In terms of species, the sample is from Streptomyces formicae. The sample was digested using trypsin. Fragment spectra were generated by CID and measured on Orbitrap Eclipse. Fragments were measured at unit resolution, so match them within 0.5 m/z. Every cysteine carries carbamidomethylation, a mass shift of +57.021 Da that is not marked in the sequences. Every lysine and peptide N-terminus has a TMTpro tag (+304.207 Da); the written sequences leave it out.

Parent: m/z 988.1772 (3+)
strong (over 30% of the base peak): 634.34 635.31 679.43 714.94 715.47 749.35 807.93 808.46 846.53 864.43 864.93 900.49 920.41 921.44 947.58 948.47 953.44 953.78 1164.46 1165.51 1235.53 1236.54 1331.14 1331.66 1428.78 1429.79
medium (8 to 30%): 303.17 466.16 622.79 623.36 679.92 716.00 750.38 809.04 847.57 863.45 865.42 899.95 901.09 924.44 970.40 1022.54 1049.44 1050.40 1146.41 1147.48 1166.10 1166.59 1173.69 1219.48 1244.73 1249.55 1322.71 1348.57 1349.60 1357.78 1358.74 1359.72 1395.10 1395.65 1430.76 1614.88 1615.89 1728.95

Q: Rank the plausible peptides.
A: LTLDVTPEALAWLADEGNDPAYGAR [0.99]

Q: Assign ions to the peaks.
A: 303.17 [y3], 466.16 [y4], 634.34 [y6], 635.31 [y6 isotope], 749.35 [y7], 808.46 [b12^2+], 846.53 [b5], 847.57 [b5 isotope], 863.45 [y8], 864.93 [b13^2+], 900.49 [b14^2+], 920.41 [y9], 921.44 [y9 isotope], 947.58 [b6], 948.47 [b6 isotope], 1022.54 [b16^2+], 1049.44 [y10], 1146.41 [y11-H2O], 1147.48 [y11-NH3], 1164.46 [y11], 1166.10 [y22^2+], 1173.69 [b8], 1235.53 [y12], 1236.54 [y12 isotope], 1244.73 [b9], 1249.55 [b21^2+], 1331.14 [b22^2+], 1348.57 [y13], 1357.78 [b10], 1358.74 [b10 isotope], 1395.10 [b24^2+], 1428.78 [b11], 1429.79 [b11 isotope], 1614.88 [b12]